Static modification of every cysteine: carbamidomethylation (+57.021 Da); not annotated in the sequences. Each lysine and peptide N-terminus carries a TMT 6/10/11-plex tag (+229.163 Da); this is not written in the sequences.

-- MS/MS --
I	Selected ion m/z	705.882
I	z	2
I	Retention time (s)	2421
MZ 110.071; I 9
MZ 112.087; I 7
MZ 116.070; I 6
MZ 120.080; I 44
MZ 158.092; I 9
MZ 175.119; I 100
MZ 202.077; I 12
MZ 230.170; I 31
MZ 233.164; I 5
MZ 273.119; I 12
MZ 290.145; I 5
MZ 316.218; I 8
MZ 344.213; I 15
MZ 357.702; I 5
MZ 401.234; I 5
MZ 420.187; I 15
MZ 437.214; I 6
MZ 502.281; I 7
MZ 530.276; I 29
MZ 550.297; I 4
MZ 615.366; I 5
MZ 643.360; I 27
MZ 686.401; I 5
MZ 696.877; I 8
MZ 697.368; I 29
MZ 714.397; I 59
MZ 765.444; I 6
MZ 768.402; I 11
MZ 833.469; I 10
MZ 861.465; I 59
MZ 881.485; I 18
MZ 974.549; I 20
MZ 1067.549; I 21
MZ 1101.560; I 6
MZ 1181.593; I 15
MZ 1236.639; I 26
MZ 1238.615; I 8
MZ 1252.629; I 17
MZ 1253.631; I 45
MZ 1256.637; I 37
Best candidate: NGELAFIFDR (0.99)
Formula: C62[13C]4H100N15[15N]O18
Share of listed intensity explained: 78%
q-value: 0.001
Order not shown by the fragments: none
Interpreted peaks: immonium R-NH3 = 112.087, immonium F = 120.080, y(1)-NH3 = 158.092, y(1) = 175.119, tag ion = 230.170, y(2)-NH3 = 273.119, y(2) = 290.145, a(1) = 316.218, b(1) = 344.213, b(2) = 401.234, y(3)-NH3 = 420.187, y(3) = 437.214, a(3) = 502.281, b(3) = 530.276, y(4) = 550.297, a(4) = 615.366, b(4) = 643.360, a(5) = 686.401, p-H2O^2+ = 696.877, y(5) = 697.368, b(5) = 714.397, y(6) = 768.402, a(6) = 833.469, b(6) = 861.465, y(7) = 881.485, b(7) = 974.549, y(9) = 1067.549, b(9) = 1236.639

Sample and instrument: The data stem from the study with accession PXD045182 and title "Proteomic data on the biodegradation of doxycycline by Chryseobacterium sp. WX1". The sample was prepared from Chryseobacterium sp. P567. Recorded for this sample: strain: WX1; material: cells; time: 24 h; medium: doxycycline degradation medium. The digest was prepared with trypsin. These are HCD spectra acquired on Orbitrap Exploris 480.